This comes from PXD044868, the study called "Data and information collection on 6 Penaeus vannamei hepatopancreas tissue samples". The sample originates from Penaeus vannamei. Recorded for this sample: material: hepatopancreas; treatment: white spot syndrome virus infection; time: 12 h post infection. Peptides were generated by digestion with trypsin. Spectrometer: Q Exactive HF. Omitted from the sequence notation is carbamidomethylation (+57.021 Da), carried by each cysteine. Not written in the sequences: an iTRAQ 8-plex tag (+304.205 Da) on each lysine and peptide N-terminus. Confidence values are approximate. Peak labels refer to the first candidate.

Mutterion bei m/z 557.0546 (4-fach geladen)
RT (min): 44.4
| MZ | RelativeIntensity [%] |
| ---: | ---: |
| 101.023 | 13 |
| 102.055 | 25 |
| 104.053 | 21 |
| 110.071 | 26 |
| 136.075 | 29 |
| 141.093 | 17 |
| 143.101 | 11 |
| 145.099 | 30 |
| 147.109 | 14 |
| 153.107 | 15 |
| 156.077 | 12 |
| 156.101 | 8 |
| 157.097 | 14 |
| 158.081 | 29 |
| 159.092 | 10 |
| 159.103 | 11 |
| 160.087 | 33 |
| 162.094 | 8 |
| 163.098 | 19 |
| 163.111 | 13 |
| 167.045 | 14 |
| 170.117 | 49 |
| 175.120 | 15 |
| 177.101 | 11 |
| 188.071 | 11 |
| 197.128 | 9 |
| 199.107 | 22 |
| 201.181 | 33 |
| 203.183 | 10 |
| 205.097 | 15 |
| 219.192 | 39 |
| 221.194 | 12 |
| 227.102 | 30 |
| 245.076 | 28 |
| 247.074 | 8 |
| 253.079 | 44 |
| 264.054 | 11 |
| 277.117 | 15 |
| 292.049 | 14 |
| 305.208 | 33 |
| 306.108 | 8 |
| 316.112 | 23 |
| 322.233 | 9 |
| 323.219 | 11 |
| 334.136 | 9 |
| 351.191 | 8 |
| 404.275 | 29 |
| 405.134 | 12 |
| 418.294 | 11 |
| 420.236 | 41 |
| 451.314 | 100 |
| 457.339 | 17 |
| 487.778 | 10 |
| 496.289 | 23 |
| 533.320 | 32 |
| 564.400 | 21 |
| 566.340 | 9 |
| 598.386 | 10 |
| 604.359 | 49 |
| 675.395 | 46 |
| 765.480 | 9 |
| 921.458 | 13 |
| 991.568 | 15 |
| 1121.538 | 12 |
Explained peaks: 451.314 y1, 564.400 y2, 765.480 y4, 991.568 y6, 496.289 y6++, 420.236 b1, 533.320 b2, 604.359 b3, 675.395 b4, 921.458 b6, 1121.538 b8, 487.778 y6-NH3++, 316.112 DEA internal, 102.055 E immonium, 104.053 M immonium
Proposed sequence: DLAAMDEAIPESNLK
Estimated probability: 99%
Close rivals: none close
Monoisotopic mass: 2224.1871 Da | Precursor mass error: +1.0 ppm | Matched intensity: 34% | Backbone bonds with an ion: 10 of 14 | Measured neutral mass: 2224.189 Da | Stretches of unproven order: M5-D6, E7-A8, P10-E11, S12-N13